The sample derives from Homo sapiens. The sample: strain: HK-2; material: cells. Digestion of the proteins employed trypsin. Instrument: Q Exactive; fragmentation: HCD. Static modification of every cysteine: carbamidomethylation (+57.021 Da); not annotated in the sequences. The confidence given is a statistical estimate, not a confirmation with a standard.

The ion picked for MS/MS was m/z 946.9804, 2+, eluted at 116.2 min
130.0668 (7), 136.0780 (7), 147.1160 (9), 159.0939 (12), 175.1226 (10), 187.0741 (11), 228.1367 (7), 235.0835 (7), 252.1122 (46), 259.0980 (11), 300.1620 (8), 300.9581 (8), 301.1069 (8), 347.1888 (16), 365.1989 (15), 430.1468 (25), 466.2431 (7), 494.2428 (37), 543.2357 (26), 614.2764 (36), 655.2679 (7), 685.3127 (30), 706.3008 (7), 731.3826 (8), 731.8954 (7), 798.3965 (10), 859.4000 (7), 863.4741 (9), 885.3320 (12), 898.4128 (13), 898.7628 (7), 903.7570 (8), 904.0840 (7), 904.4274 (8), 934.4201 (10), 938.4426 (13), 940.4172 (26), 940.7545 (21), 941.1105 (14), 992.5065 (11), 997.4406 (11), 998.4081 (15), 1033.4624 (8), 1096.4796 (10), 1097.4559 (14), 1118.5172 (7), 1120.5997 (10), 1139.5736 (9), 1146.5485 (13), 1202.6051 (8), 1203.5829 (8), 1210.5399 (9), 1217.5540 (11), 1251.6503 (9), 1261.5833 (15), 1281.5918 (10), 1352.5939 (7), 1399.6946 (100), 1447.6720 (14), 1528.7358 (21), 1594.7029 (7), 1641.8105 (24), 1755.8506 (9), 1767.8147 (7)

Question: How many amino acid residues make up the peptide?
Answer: Peptide length = 15 residues.

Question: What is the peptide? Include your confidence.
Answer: HNLEPYFESFINNLR
Confidence in the match: 0.99

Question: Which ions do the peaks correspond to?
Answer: 863.4741: y7, 992.5065: y8, 1139.5736: y9, 1399.6946: y11, 1528.7358: y12, 1641.8105: y13, 1755.8506: y14, 252.1122: b2, 365.1989: b3, 494.2428: b4, 235.0835: b2-NH3, 347.1888: b3-H2O, 938.4426: prec-NH3++, 136.0780: Imm-Y